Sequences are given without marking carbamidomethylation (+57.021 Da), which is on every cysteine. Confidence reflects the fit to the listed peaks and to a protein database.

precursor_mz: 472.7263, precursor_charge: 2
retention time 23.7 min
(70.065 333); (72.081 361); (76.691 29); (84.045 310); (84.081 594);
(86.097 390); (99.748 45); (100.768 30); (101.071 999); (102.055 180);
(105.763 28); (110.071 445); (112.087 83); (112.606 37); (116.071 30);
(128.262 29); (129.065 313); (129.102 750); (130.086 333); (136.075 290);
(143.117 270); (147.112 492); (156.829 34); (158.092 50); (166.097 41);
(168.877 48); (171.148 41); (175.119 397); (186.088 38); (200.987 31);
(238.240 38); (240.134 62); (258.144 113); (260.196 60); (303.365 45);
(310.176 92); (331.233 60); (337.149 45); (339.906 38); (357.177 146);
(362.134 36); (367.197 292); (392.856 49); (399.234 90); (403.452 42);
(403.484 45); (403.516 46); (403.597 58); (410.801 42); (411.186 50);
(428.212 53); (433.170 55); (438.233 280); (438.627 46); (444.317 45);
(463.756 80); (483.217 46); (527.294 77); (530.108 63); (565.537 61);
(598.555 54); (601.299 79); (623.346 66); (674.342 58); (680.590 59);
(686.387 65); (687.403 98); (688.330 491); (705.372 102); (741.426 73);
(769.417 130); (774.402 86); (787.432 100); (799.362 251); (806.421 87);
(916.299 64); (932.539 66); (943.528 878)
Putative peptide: GAQSYAGYK, near certain
Formula: C42H61N11O14; Precursor mass error: -2.0 ppm; Intensity explained: 46%; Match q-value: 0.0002; Protein match: Putative sj-Ts1 (G4VLL6); Position in protein: 30-38; Species: Schistosoma mansoni; Order taken from the database: G1-A2
What each peak is:
147.112 y1
310.176 y2
367.197 y3
438.233 y4
601.299 y5
688.330 y6
129.065 b2
129.102 y1-H2O
130.086 y1-NH3
799.362 y7-NH3
101.071 a2
84.045 immonium Q-NH3
84.081 immonium K-NH3
136.075 immonium Y

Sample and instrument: Taxon: Schistosoma mansoni. Experimental condition: material: esophageal fragment of adult worm; time: adult, 45 days after mouse infection. The enzyme used for digestion was trypsin. Data acquired on Q Exactive HF.